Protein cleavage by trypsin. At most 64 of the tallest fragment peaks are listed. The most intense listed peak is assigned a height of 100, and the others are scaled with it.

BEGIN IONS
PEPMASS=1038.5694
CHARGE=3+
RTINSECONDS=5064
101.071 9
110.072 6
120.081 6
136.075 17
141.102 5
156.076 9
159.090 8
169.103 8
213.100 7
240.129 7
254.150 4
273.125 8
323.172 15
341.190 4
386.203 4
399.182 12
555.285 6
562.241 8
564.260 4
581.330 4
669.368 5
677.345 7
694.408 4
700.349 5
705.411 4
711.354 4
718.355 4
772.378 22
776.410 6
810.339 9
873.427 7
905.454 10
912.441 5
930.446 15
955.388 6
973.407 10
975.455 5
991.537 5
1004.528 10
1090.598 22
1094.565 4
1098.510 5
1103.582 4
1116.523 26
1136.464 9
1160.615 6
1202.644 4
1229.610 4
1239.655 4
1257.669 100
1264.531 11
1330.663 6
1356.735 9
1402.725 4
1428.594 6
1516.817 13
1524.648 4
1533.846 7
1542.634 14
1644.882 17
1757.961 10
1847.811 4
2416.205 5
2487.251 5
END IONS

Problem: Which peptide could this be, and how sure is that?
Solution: SGQIGILANHVPTVEQLVPGVVEVLEGSGSK, 0.99

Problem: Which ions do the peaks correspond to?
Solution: 564.260 -> y6 | 677.345 -> y7 | 776.410 -> y8 | 905.454 -> y9 | 1004.528 -> y10 | 1103.582 -> y11 | 1160.615 -> y12 | 1257.669 -> y13 | 1356.735 -> y14 | 273.125 -> b3 | 386.203 -> b4 | 991.537 -> b10 | 1090.598 -> b11 | 1516.817 -> b15 | 1644.882 -> b16 | 1757.961 -> b17 | 1239.655 -> y13-H2O | 254.150 -> int(VPG) | 581.330 -> int(PGVVEV) | 101.071 -> immonium Q | 110.072 -> immonium H

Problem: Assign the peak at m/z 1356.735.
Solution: The signal at m/z 1356.735 is annotated y14: the last 14 residues (VPGVVEVLEGSGSK), charge 1+.

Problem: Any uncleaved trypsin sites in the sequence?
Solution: No site was missed.